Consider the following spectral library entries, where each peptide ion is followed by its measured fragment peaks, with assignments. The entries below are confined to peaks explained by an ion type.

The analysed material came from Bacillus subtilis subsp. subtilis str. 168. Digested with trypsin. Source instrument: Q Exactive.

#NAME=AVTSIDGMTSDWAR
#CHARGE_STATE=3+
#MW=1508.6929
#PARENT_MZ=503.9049
# m/z | rel. int. | Ion
104.053 | 2303 | imm. M
143.118 | 10000 | a2
158.093 | 454 | y1-NH3
159.092 | 1420 | imm. W
161.092 | 1775 | int TS-CO
171.077 | 986 | int TS-H2O
171.113 | 3579 | b2
173.129 | 2610 | int VT-CO
175.119 | 2573 | y1
189.087 | 2168 | int TS
201.123 | 1073 | int VT
203.067 | 343 | int SD
229.119 | 467 | int ID
246.156 | 1098 | y2
254.150 | 288 | b3-H2O
272.161 | 417 | b3
286.140 | 342 | int IDG
316.152 | 291 | int SID
341.181 | 567 | b4-H2O
415.209 | 334 | y3-NH3
417.195 | 339 | int TSID
432.236 | 5972 | y3
547.263 | 2705 | y4
626.312 | 370 | b7-H2O
634.295 | 4519 | y5
735.342 | 4109 | y6
905.387 | 980 | y8-H2O
923.404 | 1748 | y8
1020.421 | 1526 | y9-H2O
1038.430 | 2136 | y9
ID confidence: 99%

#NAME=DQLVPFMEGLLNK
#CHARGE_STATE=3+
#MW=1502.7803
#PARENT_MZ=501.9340
# m/z | rel. int. | Ion
102.055 | 961 | imm. E
104.053 | 4985 | imm. M
120.081 | 10000 | imm. F
129.103 | 2642 | y1-H2O
143.118 | 635 | int GL-CO
147.113 | 1071 | y1
171.113 | 328 | int GL
187.071 | 634 | int EG
217.134 | 1609 | int PF-CO
227.067 | 380 | b2-NH3
228.133 | 325 | int LN
244.093 | 6309 | b2
244.127 | 1076 | y2-NH3
245.128 | 1654 | int PF
261.091 | 706 | int ME
261.156 | 4070 | y2
300.156 | 850 | int EGL
357.177 | 7485 | b3
374.238 | 1560 | y3
428.253 | 507 | a4
456.245 | 2261 | b4
544.346 | 2101 | y5
553.297 | 396 | b5
655.378 | 827 | y6-H2O
673.387 | 2234 | y6
804.428 | 959 | y7
ID confidence: 99%

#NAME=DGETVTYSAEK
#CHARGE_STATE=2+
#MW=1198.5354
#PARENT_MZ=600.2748
# m/z | rel. int. | Ion
102.056 | 4155 | imm. E
129.103 | 1020 | y1-H2O
136.076 | 360 | imm. Y
145.061 | 1664 | a2
147.114 | 1017 | y1
159.078 | 381 | int SA
173.056 | 4683 | b2
173.129 | 1638 | int TV-CO
187.073 | 1026 | int GE
201.124 | 1174 | int TV
213.088 | 1686 | int ET-H2O
231.098 | 733 | int ET
258.146 | 1225 | y2-H2O
274.104 | 894 | a3
276.157 | 1224 | y2
284.090 | 1183 | b3-H2O
288.119 | 947 | int GET
302.099 | 3325 | b3
347.194 | 1160 | y3
385.135 | 3840 | b4-H2O
403.147 | 1228 | b4
434.227 | 3479 | y4
597.292 | 3010 | y5
698.338 | 10000 | y6
797.409 | 3018 | y7
898.458 | 5942 | y8
ID confidence: 99%